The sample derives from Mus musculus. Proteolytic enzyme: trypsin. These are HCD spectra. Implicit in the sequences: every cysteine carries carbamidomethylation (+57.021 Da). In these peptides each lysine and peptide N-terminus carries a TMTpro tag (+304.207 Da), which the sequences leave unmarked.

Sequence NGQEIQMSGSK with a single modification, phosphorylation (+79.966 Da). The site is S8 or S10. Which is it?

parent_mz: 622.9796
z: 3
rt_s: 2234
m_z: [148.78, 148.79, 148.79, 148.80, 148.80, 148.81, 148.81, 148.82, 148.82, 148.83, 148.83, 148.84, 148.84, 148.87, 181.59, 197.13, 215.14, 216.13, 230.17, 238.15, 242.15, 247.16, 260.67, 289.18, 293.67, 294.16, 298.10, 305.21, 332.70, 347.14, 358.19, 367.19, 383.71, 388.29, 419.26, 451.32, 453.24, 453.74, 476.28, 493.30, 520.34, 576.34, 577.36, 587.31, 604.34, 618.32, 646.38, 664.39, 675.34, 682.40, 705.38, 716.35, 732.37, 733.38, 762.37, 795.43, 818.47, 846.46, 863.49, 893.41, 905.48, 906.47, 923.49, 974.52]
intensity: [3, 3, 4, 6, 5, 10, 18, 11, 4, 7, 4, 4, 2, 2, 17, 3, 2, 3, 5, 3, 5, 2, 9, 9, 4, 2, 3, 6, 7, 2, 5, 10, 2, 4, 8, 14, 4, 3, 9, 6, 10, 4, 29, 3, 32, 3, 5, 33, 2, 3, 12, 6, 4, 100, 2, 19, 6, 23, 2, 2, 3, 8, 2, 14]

S10 carries the modification: NGQEIQMSGS(+79.97)K. Checked against y2 at 618.32 and y3 at 675.34: S10 fits, no fit for S8.

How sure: 0.99
Annotation: 242.15 (internal IQ); 260.67 (y2-H3PO4^2+); 289.18 (y3-H3PO4^2+); 305.21 (whole tag); 332.70 (y4-H3PO4^2+); 347.14 (internal QMS); 419.26 (b1); 451.32 (y1); 476.28 (b2); 520.34 (y2-H3PO4); 576.34 (a3); 577.36 (y3-H3PO4); 587.31 (b3-NH3); 604.34 (b3); 618.32 (y2); 664.39 (y4-H3PO4); 675.34 (y3); 705.38 (a4); 716.35 (b4-NH3); 733.38 (b4); 762.37 (y4); 795.43 (y5-H3PO4); 818.47 (a5); 846.46 (b5); 893.41 (y5); 923.49 (y6-H3PO4); 974.52 (b6)